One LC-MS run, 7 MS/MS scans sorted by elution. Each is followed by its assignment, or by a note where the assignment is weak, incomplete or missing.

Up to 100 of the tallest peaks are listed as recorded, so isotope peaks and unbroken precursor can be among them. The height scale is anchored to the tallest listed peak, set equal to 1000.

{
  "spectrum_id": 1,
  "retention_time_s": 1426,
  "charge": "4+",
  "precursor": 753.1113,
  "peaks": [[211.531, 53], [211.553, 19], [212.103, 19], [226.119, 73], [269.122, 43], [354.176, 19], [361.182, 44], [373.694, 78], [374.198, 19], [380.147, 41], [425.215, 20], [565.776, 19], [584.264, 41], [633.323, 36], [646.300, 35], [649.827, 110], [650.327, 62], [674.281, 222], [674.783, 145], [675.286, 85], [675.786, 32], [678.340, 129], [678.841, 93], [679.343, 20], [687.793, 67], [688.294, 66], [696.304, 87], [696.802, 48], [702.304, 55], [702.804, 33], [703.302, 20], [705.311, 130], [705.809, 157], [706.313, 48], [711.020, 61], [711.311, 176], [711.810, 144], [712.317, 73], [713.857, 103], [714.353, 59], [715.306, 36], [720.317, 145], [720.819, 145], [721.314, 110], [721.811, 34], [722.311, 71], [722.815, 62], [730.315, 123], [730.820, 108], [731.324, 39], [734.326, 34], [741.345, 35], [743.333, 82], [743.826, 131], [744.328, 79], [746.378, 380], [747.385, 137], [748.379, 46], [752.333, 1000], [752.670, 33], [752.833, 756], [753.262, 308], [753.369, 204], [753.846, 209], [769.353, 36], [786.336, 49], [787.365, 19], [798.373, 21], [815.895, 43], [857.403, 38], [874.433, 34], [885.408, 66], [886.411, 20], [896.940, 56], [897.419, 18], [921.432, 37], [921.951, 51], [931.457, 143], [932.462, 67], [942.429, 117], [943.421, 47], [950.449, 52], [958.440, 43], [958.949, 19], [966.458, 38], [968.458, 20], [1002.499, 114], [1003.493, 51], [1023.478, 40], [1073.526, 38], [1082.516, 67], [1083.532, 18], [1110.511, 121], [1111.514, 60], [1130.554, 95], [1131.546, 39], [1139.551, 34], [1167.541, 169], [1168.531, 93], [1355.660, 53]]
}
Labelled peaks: -
Rank 1: no peptide assigned

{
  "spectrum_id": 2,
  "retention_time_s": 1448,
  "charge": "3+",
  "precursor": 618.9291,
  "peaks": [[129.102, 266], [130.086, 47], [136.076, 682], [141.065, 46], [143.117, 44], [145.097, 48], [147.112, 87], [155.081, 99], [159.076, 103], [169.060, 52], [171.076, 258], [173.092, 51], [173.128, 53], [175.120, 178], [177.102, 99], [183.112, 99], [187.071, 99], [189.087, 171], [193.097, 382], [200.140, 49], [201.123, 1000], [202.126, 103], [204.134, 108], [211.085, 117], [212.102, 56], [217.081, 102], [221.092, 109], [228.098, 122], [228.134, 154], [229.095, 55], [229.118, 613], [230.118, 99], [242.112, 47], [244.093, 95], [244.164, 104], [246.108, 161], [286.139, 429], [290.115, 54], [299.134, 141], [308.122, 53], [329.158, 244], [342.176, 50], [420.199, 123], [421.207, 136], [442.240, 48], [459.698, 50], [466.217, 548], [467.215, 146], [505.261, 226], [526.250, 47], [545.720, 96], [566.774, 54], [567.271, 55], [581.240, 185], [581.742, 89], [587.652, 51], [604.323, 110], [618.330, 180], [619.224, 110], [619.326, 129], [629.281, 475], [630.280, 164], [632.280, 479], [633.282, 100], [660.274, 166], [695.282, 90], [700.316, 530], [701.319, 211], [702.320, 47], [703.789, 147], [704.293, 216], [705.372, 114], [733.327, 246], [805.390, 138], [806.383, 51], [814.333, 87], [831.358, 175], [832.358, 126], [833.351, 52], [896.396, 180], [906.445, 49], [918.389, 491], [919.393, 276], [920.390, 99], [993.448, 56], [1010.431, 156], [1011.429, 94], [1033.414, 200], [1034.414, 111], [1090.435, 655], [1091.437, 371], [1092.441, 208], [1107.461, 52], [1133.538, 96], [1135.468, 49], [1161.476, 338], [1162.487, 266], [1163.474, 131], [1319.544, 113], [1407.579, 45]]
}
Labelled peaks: Y immonium = 136.076; internal-GT-H2O = 141.065; internal-TA-CO = 145.097; internal-TA-H2O = 155.081; internal-GT = 159.076; internal-EG-H2O = 169.060; internal-TA = 173.092; y1 = 175.120; internal-EG = 187.071; internal-GY-CO = 193.097; a2 = 201.123; a2+i = 202.126; internal-GY = 221.092; internal-SGT-H2O = 228.098; b2 = 229.118; internal-AGD = 244.093; internal-SGT = 246.108; b3 = 286.139; internal-SMA = 290.115; internal-GYS = 308.122; y3 = 329.158; y8²⁺ = 459.698; y4 = 466.217; y10²⁺ = 545.720; y11²⁺ = 581.240; y11²⁺+i = 581.742; y5 = 629.281; y5+i = 630.280; y13²⁺ = 660.274; y14-NH3²⁺ = 695.282; y6 = 700.316; y6+i = 701.319; y6+2i = 702.320; y14²⁺ = 703.789; y14²⁺+i = 704.293; y7-NH3 = 814.333; y7 = 831.358; y7+i = 832.358; y8 = 918.389; y8+i = 919.393; y8+2i = 920.390; y9 = 1033.414; y9+i = 1034.414; y10 = 1090.435; y10+i = 1091.437; y10+2i = 1092.441; y11 = 1161.476; y11+i = 1162.487; y13 = 1319.544
Rank 1: VEGYSGTAGDSMAYHN(-nh3)GR
Certainty: leaning

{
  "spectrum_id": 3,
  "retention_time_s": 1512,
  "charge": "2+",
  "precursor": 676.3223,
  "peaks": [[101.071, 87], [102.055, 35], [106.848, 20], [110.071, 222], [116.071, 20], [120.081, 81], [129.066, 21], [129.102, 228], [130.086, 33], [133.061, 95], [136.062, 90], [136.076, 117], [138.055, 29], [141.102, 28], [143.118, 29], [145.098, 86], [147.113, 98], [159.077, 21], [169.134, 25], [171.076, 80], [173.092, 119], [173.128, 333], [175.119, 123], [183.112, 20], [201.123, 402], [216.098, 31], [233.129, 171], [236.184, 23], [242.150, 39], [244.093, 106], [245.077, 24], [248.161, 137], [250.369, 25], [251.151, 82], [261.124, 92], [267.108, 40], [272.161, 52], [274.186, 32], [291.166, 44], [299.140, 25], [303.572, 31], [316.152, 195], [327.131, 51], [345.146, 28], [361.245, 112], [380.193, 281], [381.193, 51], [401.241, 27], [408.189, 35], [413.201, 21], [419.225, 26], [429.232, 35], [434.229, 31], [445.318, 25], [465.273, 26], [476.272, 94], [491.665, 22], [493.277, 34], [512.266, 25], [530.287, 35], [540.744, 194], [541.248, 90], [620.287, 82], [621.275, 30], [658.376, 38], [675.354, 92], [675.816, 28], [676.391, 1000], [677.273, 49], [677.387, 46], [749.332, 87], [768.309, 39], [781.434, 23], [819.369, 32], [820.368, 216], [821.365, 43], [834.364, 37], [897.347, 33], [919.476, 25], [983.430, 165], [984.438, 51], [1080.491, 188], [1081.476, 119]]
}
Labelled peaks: Q immonium = 101.071; E immonium = 102.055; y1-H2O = 129.102; y1-NH3 = 130.086; Y immonium = 136.076; y1 = 147.113; a2 = 173.128; b2-H2O = 183.112; b2 = 201.123; b3 = 272.161; y9²⁺ = 540.744; y9²⁺+i = 541.248; y5 = 620.287; internal-PYAQ(deam)DT = 677.273; y6 = 749.332; y7 = 820.368; y7+i = 821.365; y8 = 983.430; y8+i = 984.438; y9 = 1080.491
Rank 1: SLAPYAQ(deam)DTQEK
Certainty: fairly confident
Competing matches: SLAPYAQDTQ(deam)EK [doubtful]
These differ only in where the modification sits.
Protein: Apolipoprotein A-IV (APOA4, P06727)
Location: 222-233
Taxon: Homo sapiens
Stretches of unproven order: S1-L2, D8-E11

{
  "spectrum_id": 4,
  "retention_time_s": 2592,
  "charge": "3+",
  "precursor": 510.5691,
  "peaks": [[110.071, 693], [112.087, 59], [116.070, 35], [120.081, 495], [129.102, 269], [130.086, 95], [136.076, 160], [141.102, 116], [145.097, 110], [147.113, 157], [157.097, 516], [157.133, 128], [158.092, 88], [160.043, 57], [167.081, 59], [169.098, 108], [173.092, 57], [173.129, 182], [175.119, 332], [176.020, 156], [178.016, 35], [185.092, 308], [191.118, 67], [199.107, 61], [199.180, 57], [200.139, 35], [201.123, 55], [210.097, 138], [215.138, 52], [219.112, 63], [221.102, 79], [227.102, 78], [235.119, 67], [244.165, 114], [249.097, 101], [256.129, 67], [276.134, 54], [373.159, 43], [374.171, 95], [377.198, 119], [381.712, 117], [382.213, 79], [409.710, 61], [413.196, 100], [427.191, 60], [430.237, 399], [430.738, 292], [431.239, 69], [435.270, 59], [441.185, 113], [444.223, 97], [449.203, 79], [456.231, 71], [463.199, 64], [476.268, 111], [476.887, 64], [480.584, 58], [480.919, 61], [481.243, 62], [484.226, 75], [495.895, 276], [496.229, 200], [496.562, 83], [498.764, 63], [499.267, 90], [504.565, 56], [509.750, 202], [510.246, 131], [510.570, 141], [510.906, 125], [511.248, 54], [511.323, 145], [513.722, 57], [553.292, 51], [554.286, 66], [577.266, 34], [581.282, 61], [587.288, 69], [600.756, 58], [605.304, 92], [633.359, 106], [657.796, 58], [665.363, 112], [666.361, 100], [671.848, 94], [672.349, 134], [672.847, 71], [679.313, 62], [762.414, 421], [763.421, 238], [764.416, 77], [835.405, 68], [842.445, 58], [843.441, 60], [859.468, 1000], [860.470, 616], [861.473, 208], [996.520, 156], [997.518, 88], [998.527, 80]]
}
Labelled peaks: R-NH3 immonium = 112.087; a2 = 145.097; y1-NH3 = 158.092; b2 = 173.092; y1 = 175.119; y3 = 377.198; y4 = 476.268; y13³⁺ = 476.887; prec-H2O³⁺ = 504.565; prec³⁺ = 510.570; prec³⁺+i = 510.906; y5-H2O = 587.288; y5 = 605.304; y12²⁺ = 679.313
Rank 1: TALINSTGEEVAMR with a calcium ion in place of two protons (+37.947 Da); the site is not settled
Certainty: tentative

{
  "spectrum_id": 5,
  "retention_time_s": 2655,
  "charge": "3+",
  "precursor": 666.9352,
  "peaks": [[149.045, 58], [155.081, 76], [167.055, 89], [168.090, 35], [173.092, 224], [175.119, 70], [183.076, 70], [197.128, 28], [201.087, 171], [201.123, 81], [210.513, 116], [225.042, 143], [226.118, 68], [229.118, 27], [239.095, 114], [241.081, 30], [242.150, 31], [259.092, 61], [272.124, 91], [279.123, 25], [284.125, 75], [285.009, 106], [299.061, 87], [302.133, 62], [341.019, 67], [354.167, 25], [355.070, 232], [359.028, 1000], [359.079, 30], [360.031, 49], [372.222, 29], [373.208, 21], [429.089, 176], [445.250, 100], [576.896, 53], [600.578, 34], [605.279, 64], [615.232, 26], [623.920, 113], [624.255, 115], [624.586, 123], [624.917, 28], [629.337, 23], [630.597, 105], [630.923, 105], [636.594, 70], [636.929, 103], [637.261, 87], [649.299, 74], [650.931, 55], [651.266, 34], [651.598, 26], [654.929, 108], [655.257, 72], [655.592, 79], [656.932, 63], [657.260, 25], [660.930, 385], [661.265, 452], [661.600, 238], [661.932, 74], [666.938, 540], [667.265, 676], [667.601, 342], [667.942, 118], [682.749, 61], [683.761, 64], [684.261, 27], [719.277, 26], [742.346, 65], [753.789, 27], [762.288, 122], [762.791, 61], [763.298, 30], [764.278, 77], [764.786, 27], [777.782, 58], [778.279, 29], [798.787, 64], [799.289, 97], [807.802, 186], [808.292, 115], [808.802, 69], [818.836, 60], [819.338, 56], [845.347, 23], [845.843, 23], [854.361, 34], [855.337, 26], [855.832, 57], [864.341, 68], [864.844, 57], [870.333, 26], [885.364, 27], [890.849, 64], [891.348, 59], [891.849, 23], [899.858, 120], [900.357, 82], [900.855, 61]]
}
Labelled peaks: -
Rank 1: none found

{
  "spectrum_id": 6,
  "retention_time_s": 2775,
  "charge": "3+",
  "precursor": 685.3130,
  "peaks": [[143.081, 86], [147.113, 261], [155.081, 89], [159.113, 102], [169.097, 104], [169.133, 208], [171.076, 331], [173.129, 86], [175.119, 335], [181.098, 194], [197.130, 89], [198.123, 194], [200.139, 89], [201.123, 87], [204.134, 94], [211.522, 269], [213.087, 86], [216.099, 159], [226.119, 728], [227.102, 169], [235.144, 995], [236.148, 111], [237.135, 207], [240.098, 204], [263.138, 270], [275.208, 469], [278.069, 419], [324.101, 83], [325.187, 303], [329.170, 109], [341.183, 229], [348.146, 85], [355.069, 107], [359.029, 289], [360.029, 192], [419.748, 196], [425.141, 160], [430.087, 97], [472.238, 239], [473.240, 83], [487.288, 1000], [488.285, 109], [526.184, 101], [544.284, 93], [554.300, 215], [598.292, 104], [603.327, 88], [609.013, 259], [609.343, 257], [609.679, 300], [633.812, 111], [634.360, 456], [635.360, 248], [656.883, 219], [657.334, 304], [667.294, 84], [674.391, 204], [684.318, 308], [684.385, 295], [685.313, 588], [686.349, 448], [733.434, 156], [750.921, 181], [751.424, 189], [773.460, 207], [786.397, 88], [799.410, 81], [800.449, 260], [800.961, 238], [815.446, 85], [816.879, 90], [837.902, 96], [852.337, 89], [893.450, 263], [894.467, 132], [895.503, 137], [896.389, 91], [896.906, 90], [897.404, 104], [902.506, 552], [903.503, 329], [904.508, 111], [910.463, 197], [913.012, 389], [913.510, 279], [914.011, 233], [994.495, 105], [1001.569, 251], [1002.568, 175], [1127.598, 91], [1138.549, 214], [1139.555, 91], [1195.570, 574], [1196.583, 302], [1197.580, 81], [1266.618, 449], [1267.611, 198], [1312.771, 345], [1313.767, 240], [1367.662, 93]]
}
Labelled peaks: y1 = 147.113; a2 = 235.144; a2+i = 236.148; b2 = 263.138; y2 = 275.208; internal-PDK = 341.183; y4 = 487.288; y11²⁺ = 598.292; y12²⁺ = 633.812; y5 = 634.360; y5+i = 635.360; y6 = 733.434; y7 = 893.450; y8 = 994.495; y10 = 1138.549; y10+i = 1139.555; y11 = 1195.570; y11+i = 1196.583; y11+2i = 1197.580; y12 = 1266.618; y12+i = 1267.611; y13 = 1367.662
Rank 1: VYC(cam)N(deam)FTAGGSTC(cam)VFPDKK with an M+2 precursor
Certainty: fairly confident
Protein: Collagen alpha-1(V) chain (COL5A1, P20908)
Location: 1669-1686
Taxon: Homo sapiens
Stretches of unproven order: V1-Y2, C3-F5, G9-S10, P15-D16

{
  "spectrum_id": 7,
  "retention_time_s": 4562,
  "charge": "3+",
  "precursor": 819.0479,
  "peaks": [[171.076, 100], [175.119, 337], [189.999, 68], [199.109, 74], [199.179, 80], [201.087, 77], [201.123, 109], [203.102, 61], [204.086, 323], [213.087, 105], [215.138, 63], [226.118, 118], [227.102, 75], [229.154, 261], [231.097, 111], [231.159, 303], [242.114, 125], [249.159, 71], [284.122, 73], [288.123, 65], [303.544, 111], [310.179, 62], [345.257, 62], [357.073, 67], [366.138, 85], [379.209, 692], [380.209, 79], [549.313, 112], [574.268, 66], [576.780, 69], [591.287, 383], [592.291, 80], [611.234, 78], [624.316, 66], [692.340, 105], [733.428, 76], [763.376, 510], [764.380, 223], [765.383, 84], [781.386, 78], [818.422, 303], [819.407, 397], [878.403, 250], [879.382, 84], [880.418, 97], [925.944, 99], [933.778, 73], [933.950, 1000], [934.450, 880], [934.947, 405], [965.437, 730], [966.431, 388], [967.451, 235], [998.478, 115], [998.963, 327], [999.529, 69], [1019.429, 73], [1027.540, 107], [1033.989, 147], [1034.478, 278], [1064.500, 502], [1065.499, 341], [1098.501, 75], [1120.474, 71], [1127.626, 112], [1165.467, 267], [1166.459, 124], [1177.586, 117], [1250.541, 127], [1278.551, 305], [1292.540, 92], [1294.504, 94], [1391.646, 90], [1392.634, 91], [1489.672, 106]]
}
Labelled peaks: y1 = 175.119; internal-TP = 199.109; internal-EA = 201.087; internal-TE-CO = 203.102; internal-PD = 213.087; internal-EP = 227.102; internal-TE = 231.097; b3-H2O = 242.114; internal-DAT = 288.123; y3 = 379.209; y3+i = 380.209; y5-NH3 = 574.268; y5 = 591.287; y5+i = 592.291; y6 = 692.340; y7 = 763.376; y7+i = 764.380; y7+2i = 765.383; y8 = 878.403; y17²⁺ = 933.950; y17²⁺+i = 934.450; y17²⁺+2i = 934.947; y9 = 965.437; y18²⁺ = 998.478; y19²⁺ = 1033.989; y10 = 1064.500; y10+i = 1065.499; y20²⁺ = 1098.501; b11 = 1165.467; y11 = 1177.586; b12 = 1278.551; b13 = 1391.646
Rank 1: ASTEAEPEVDNLLVSDATPDGFR plus a sodium ion in place of a proton (+21.982 Da), site not determined
Certainty: fairly confident
Protein: Isoform 5 of Tenascin (TNC, P24821-5)
Location: 1069-1091
Taxon: Homo sapiens

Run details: The biological material was derived from Homo sapiens. Recorded for this sample: material: aortic valve leaflet; extract: 4 M guanidine hydrochloride extract (core matrisome), deglycosylated. Proteins were proteolysed with trypsin. Peptides were fragmented with HCD and the spectra were recorded on Q Exactive HF.